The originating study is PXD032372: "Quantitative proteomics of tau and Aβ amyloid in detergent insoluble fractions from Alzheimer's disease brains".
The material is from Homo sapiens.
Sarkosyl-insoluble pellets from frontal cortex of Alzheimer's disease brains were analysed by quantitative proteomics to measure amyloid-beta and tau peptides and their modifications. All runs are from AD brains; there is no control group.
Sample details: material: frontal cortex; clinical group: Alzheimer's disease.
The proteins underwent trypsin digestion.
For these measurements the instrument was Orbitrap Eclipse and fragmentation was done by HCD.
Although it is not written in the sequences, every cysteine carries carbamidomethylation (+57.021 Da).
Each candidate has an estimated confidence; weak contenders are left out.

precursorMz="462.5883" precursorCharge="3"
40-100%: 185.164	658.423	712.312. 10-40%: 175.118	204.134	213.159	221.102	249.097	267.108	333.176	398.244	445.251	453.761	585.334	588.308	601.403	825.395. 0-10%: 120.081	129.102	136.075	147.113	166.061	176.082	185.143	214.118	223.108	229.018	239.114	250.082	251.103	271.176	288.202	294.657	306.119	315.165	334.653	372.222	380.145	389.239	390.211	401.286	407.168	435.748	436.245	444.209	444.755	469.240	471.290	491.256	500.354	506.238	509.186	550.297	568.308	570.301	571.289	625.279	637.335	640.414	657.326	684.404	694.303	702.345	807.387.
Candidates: {"KGSVVNVNPTNTR": "99%"}
PTMs: none
Calculated monoisotopic mass: 1384.7423 Da
Precursor error: +0.6 ppm
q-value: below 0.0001
Observed mass: 1384.743 Da
Order not shown by the fragments: K1-V4, N11-T12
What each peak is: 175.118 [y1]; 294.657 [y5²⁺]; 372.222 [b4]; 390.211 [y3]; 471.290 [b5]; 491.256 [y4]; 568.308 [b6-NH3]; 570.301 [y5-H2O]; 571.289 [y5-NH3]; 585.334 [b6]; 588.308 [y5]; 684.404 [b7]; 702.345 [y6]
Looks chimeric with: VISYEEGK/2 at m/z 462.74, with 147.113 [y1]; 204.134 [y2]; 213.159 [b2]; 333.176 [y3]; 625.279 [y5]; 712.312 [y6]; 825.395 [y7]